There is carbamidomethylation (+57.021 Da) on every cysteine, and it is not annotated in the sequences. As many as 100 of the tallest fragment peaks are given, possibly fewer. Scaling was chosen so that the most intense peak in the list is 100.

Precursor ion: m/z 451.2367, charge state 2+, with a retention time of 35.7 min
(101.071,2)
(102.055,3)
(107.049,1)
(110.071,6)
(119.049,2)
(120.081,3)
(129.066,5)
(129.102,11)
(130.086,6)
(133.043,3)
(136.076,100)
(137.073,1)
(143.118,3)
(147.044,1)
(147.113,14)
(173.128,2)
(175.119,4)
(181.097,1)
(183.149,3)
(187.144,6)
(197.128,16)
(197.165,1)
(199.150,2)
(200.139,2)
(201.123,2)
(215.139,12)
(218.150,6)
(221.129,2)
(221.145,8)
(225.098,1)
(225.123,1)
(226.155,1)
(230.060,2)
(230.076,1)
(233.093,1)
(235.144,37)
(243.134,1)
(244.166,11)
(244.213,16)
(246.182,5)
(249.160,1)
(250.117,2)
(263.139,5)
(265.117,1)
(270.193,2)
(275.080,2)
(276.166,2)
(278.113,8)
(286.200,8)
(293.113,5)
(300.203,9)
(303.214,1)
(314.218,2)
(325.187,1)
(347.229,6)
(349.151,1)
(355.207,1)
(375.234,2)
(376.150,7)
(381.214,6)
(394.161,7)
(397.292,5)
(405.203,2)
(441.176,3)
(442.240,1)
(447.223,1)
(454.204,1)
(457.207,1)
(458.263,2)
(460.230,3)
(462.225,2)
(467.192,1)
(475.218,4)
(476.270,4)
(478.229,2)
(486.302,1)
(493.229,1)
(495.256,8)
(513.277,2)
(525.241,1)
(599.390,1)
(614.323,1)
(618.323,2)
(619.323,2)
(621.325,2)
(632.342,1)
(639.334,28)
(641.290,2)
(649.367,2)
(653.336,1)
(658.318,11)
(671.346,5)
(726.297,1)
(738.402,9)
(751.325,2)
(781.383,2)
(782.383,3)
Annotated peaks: 102.055 (Imm-E), 129.102 (y1-H2O), 130.086 (y1-NH3), 136.076 (Imm-Y), 147.113 (y1), 173.128 (TV-CO internal), 201.123 (TV internal), 235.144 (a2), 246.182 (y2), 263.139 (b2), 265.117 (YE-CO internal), 293.113 (YE internal), 347.229 (y3), 376.150 (YET-H2O internal), 394.161 (YET internal), 458.263 (y4-H2O), 476.270 (y4), 493.229 (VYET internal), 621.325 (y5-H2O), 639.334 (y5), 738.402 (y6)
Possible identities:
* YVYETVK [0.99]
Theoretical neutral mass: 900.4593 Da | Explained intensity: 51% | Bond coverage: 6 of 6 | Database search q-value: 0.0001 | Source protein: G domain-containing protein (EHI_011270, C4M7D6) | Position in protein: 649-655 | Precursor neutral mass: 900.459 Da | Stretches of unproven order: none

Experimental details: The sample derives from Entamoeba histolytica HM-1:IMSS. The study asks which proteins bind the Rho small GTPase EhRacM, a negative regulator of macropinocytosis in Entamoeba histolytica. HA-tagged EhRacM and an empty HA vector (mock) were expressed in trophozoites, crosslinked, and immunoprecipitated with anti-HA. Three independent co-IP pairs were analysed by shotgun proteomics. Conditions of this sample: strain: HM-1:IMSS; material: trophozoites; genotype: HA-EhRacM overexpression; treatment: DSP crosslinking; medium: BIS medium; extract: anti-HA co-immunoprecipitation eluate. The peptides result from digestion with trypsin. Spectra from Orbitrap Fusion Lumos.